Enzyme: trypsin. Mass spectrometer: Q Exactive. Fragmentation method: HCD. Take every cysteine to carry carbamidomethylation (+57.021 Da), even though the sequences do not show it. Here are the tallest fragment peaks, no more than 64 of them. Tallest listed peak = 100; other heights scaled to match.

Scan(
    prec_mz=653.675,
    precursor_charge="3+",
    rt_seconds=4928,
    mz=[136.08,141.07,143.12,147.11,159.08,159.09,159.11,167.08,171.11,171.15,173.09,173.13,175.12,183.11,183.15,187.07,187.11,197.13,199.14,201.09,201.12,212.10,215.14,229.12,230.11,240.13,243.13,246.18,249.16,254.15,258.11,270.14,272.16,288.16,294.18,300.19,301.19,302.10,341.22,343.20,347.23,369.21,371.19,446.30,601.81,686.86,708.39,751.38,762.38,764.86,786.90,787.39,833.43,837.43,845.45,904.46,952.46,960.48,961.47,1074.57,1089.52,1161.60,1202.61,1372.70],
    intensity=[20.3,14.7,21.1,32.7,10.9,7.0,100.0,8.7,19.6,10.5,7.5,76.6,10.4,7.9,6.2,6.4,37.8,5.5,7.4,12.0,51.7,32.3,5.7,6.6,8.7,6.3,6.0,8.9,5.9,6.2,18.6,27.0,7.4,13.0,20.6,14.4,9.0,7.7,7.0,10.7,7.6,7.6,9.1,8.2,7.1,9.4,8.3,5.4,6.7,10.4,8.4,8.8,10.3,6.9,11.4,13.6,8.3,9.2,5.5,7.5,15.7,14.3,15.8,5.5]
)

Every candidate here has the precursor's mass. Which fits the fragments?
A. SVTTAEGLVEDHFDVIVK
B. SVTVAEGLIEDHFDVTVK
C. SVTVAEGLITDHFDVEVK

Best fit: B

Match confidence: very high
Fragment matches: y1 (147.11) | a2 (159.11) | b2 (187.11) | y4-NH3++ (215.14) | y2 (246.18) | int AEG (258.11) | b3-H2O (270.14) | y5-H2O++ (272.16) | b3 (288.16) | int VTV (300.19) | y3 (347.23) | b4-H2O (369.21) | int AEGL (371.19) | y4 (446.30) | y10++ (601.81) | y12++ (686.86) | y6 (708.39) | y13++ (751.38) | y14++ (786.90) | y7 (845.45) | y8 (960.48) | y9 (1089.52) | y10 (1202.61) | y12 (1372.70)